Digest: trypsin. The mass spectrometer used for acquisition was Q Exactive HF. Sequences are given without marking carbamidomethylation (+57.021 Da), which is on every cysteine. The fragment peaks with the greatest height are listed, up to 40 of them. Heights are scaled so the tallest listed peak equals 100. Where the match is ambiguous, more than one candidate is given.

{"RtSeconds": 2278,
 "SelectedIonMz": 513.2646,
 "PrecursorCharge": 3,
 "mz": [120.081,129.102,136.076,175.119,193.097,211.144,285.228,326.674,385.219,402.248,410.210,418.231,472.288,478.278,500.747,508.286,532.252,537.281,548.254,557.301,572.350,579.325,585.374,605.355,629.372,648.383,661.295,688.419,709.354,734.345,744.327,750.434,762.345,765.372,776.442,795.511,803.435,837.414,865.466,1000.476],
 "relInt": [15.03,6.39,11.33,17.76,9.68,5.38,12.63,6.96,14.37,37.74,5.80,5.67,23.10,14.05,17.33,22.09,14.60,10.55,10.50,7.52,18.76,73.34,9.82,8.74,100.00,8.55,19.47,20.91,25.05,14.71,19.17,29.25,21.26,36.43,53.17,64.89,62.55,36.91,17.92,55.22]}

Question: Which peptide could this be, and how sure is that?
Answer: {"RLDM[Oxidation]ETFGGLGGLR": "99%"}

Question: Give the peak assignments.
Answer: 629.372: y_7 | 776.442: y_8 | 402.248: y_4 | 762.345: b_6 | 661.295: b_5 | 744.327: b_6-H2O | 572.350: y_6 | 175.119: y_1 | 120.081: imm(F) | 734.345: a_6 | 532.252: b_4 | 385.219: b_3

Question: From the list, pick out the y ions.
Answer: y1, y4, y6, y7 and y8.

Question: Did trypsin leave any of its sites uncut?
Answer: missed=1; after R1.

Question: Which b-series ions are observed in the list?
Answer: b3, b4, b5 and b6.